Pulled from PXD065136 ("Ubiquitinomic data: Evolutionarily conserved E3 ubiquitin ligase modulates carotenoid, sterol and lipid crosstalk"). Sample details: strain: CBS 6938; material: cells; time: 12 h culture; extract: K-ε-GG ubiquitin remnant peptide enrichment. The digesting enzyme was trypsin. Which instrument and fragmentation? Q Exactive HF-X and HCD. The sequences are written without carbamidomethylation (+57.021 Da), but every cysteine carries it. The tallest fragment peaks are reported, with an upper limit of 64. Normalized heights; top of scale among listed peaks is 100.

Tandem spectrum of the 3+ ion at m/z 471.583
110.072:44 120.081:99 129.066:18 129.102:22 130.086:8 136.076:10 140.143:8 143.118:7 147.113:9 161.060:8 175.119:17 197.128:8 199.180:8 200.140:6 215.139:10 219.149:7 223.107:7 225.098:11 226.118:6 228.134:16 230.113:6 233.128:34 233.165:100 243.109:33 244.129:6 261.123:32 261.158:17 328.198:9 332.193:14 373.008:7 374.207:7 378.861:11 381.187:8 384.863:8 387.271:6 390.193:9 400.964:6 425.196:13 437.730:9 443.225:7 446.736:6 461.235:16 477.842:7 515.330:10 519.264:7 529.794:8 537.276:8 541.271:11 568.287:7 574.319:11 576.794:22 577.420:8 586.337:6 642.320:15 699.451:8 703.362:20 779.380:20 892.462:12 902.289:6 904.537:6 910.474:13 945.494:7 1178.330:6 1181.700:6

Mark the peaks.
y2+ (243.109) | y5+ (541.271) | y6+ (642.320) | y7+ (779.380) | y7++ (390.193) | y8+ (892.462) | y8++ (446.736) | y10++ (576.794) | y10+++ (384.863) | b2+ (261.158) | y2-H2O+ (225.098) | y7-H2O++ (381.187) | y8-H2O++ (437.730) | y9-H2O++ (519.264) | a2+ (233.165) | PY-CO internal (233.128) | PY internal (261.123) | IPY internal (374.207) | Imm-H (110.072) | Imm-F (120.081) | Imm-Y (136.076)

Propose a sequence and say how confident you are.
1. FIPYLHTGLQHS | 99%